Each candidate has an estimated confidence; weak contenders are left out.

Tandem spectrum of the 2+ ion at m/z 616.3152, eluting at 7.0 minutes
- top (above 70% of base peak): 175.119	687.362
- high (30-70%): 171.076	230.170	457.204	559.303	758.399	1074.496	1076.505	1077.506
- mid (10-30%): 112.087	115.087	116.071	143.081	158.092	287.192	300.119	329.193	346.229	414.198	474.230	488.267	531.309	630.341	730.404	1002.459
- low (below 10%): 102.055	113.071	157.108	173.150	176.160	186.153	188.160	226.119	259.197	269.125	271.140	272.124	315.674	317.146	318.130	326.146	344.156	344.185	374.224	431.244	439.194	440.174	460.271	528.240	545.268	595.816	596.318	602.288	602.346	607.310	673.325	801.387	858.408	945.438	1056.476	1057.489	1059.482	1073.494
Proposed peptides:
#1 [TMT6plex]-GSGGAAGAP[Oxidation]GER | leaning, 75%
#2 none of these | doubtful, 25%
Measured neutral mass: 1230.616 Da
Assignments:
175.119,y1
687.362,b7
457.204,y4-NH3
230.170,intact tag
758.399,b8
559.303,b5
171.076,int P[Oxidation]G
300.119,int P[Oxidation]GE
730.404,a8
630.341,b6
158.092,y1-NH3
488.267,b4
531.309,a5
474.230,y4
112.087,R-NH3 immonium
287.192,b1
346.229,a2
115.087,int AA-CO
143.081,int AA
259.197,a1
374.224,b2
344.156,y3-NH3
602.346,a6
271.140,int AAGA
602.288,y6
673.325,y7
431.244,b3
945.438,y11
858.408,y10
801.387,y9
607.310,precursor-H2O²⁺
528.240,y5-NH3
157.108,y1-H2O
102.055,E immonium
460.271,a4
545.268,y5

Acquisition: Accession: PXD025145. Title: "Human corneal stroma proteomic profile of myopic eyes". Organism(s): Homo sapiens. The sample: run type: fraction series; material: corneal stroma tissue (surgical lenticule); clinical group: myopia; tmt channels: low myopia (3 pools) and high myopia (3 pools); fraction: fraction 2. Enzyme: trypsin. The measurements used Q Exactive as the mass spectrometer and HCD for fragmentation.